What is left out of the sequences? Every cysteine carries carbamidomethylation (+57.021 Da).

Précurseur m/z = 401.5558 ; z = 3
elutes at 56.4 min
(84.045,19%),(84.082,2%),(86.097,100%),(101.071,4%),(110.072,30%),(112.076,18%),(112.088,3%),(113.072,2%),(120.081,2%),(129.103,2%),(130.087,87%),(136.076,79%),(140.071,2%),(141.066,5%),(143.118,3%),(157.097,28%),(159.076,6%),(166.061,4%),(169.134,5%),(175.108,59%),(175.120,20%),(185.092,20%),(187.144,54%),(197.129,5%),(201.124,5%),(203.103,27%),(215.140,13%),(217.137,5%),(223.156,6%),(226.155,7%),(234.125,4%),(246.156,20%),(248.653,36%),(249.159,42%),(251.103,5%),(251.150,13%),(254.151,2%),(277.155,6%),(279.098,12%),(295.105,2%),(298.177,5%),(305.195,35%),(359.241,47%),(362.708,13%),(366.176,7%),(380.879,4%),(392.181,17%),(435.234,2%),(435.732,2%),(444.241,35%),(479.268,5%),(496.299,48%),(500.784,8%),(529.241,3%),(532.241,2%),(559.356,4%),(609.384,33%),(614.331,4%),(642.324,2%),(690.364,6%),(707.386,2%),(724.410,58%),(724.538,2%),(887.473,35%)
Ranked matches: {"TTLYDLHLAR": "99%"}
Modifications: none
Precursor error: +0.0 ppm
Protein match: aminomethyltransferase (Pden_2348, A1B4J4)
Residues: 7-16
Order taken from the database: none
Explained peaks:
  86.10 imm. L/I
  136.08 imm. Y
  175.11 a2
  724.41 y6
  187.14 int. TL-CO
  496.30 y4
  359.24 y3
  249.16 int. LY-CO
  248.65 y4++
  444.24 y7++
  887.47 y7
  305.20 y5++
  609.38 y5
  110.07 imm. H
  203.10 b2
  246.16 y2
  175.12 y1
  185.09 b2-H2O
  392.18 int. LYD
  362.71 y6++
  215.14 int. TL
  251.15 int. LH
  279.10 int. YD
  500.78 y8++
  366.18 int. DLH
  277.16 int. LY
  223.16 int. LH-CO
  479.27 y4-NH3
  197.13 int. TL-H2O
  251.10 int. YD-CO
  298.18 b3-H2O
  529.24 int. YDLH
  112.09 imm. R-NH3
  707.39 y6-NH3
  435.73 y7-NH3++
  435.23 y7-H2O++

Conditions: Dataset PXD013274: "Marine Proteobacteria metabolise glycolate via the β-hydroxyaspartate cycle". Species of origin: Paracoccus denitrificans PD1222. Sample conditions: strain: PD1222; material: cells; time: mid-exponential phase; extract: SDS lysate, tryptic peptides (SP3). Proteolytic enzyme: trypsin. The mass spectrometer was Q Exactive.